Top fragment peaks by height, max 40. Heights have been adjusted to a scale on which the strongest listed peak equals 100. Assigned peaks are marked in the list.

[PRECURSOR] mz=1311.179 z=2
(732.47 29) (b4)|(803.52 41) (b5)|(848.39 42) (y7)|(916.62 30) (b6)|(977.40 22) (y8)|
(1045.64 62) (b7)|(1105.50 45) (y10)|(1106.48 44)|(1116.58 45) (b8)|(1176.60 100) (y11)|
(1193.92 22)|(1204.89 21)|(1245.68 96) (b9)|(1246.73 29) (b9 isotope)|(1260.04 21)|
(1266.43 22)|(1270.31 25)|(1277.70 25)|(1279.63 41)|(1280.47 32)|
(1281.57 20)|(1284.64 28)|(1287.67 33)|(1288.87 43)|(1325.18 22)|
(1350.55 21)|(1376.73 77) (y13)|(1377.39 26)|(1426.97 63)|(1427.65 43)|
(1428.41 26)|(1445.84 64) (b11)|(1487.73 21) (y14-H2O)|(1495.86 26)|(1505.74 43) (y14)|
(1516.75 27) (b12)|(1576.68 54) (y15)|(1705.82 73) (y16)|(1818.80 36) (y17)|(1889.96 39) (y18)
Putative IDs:
1) (+304.21)-VSLQALEAEAEAGAETEAMLQR, 90%
PTMs: a TMTpro tag on the N-terminus
Formula: C104[13C]7H186N28[15N]2O40S
Theoretical neutral mass: 2620.3339 Da
Share of listed intensity explained: 62%
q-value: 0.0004
Source protein: NHS-like protein 3 (NHSL3, Q9P206)
Precursor neutral mass: 2620.343 Da

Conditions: Taxonomy: Homo sapiens. Sample conditions: strain: HEK293A; material: cells; extract: streptavidin pulldown of biotinylated proteins; multiplexed conditions: Galphaq(Q209L)-TurboID, Galphaq(wild type)-TurboID, TurboID-CaaX control. Cleavage enzyme: trypsin. Acquisition details: instrument Orbitrap Fusion, fragmentation CID. The fragment scans are low resolution (about ±0.5 m/z).